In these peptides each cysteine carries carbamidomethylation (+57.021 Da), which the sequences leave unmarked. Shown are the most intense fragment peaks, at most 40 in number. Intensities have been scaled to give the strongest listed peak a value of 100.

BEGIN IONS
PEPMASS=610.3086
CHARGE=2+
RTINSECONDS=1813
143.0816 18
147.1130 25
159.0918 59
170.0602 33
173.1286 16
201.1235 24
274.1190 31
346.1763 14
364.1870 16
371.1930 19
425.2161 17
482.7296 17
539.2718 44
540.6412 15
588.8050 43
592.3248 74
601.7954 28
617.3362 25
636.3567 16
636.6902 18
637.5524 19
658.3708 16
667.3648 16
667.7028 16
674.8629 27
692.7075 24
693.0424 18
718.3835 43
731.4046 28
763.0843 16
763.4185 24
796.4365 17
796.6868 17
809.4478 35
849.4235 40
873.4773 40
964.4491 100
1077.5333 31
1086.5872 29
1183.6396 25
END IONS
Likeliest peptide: (carb)-VIDMTGREQK
Probability correct: 85%
Modified residues: carbamylation on the N-terminus
Calculated mass: 1218.6027 Da
Cleavages seen: 6 of 9
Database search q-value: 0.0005
Neutral mass: 1218.603 Da
Residues whose order the peaks leave open: G6-Q9
Peak assignments: b1+ = 143.0816, y1+ = 147.1130, b3+ = 371.1930, y7++ = 425.2161, y8++ = 482.7296, y9++ = 539.2718, p-NH3++ = 601.7954, y5+ = 617.3362, y6+ = 718.3835, y7+ = 849.4235, y8+ = 964.4491, y9+ = 1077.5333

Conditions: The study's record names Homo sapiens and Mus musculus. Conditions of this sample: genotype: JMJD5 wild type. Digest: trypsin. These are HCD spectra acquired on Orbitrap Fusion Lumos.